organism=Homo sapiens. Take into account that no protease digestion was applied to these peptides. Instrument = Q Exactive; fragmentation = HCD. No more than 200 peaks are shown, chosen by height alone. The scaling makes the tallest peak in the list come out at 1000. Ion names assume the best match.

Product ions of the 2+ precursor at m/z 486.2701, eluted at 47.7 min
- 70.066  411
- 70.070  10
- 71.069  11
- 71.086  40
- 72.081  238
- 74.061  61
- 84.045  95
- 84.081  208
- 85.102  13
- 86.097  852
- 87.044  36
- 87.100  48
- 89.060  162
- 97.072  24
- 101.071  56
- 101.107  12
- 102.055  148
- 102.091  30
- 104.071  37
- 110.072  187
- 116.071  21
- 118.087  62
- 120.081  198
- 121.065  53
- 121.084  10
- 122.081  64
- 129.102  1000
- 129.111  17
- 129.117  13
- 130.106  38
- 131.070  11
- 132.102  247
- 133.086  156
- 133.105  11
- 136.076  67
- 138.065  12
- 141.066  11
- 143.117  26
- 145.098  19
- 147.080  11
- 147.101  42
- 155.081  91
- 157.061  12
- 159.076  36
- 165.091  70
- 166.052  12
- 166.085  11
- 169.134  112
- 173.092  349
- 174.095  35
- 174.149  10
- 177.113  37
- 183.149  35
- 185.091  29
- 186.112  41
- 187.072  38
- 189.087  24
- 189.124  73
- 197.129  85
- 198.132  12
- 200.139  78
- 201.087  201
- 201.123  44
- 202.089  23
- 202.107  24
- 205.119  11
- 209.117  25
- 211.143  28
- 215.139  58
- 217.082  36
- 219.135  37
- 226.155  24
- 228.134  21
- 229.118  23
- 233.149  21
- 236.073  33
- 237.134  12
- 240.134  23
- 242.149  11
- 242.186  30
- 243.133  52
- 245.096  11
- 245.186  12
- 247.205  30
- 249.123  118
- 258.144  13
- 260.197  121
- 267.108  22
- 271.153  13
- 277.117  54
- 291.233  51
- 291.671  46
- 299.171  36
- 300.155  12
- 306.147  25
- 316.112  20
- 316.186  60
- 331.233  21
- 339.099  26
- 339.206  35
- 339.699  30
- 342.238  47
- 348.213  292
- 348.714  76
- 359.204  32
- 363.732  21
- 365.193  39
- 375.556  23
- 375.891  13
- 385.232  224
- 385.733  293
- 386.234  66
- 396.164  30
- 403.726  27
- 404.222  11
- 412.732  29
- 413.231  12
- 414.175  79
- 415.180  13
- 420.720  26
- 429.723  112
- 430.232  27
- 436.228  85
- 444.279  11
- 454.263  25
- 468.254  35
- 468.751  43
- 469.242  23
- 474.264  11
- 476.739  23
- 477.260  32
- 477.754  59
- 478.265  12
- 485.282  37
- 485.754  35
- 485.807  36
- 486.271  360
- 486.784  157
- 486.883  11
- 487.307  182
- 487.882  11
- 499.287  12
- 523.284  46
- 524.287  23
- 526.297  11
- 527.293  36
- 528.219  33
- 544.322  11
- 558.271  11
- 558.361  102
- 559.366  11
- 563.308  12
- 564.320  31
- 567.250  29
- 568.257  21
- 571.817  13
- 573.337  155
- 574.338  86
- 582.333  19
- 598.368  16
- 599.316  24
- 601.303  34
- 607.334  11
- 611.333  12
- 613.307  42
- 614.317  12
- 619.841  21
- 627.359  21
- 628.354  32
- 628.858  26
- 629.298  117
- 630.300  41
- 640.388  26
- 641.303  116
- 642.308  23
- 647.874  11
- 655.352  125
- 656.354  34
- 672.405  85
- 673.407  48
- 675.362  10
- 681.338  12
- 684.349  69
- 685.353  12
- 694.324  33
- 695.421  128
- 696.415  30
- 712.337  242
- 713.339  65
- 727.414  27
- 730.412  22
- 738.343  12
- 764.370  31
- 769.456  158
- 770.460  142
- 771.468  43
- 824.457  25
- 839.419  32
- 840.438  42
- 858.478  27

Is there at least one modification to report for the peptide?
No modification to report.

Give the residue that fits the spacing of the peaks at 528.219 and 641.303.
Taking the difference yields 113.084, in agreement with leucine or isoleucine (L/I), residue mass 113.084.

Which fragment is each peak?
132.102 → y1
260.197 → y2
331.233 → y3
558.361 → y6
695.421 → y7
348.213 → y7²⁺
824.457 → y8
412.732 → y8²⁺
277.117 → b2
414.175 → b3
528.219 → b5
641.303 → b6
712.337 → b7
840.438 → b8
420.720 → b8²⁺
242.186 → y2-H2O
339.699 → y7-NH3²⁺
403.726 → y8-H2O²⁺
404.222 → y8-NH3²⁺
396.164 → b3-H2O
694.324 → b7-H2O
249.123 → a2
613.307 → a6
684.349 → a7
477.260 → precursor-H2O²⁺
477.754 → precursor-NH3²⁺
486.271 → precursor²⁺
228.134 → GGL internal
242.149 → GLA internal
299.171 → GGLA internal
365.193 → HGGL internal
84.045 → imm E-H2O
84.081 → imm K-NH3
86.097 → imm L/I
101.107 → imm K
102.055 → imm E
110.072 → imm H
120.081 → imm F
87.100 → imm L/I iso1
121.084 → imm F iso1
133.105 → y1 iso1
348.714 → y7²⁺ iso1
413.231 → y8²⁺ iso1
415.180 → b3 iso1
559.366 → y6 iso1
642.308 → b6 iso1
685.353 → a7 iso1
713.339 → b7 iso1

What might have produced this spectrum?
FEHGGLAKL (0.99)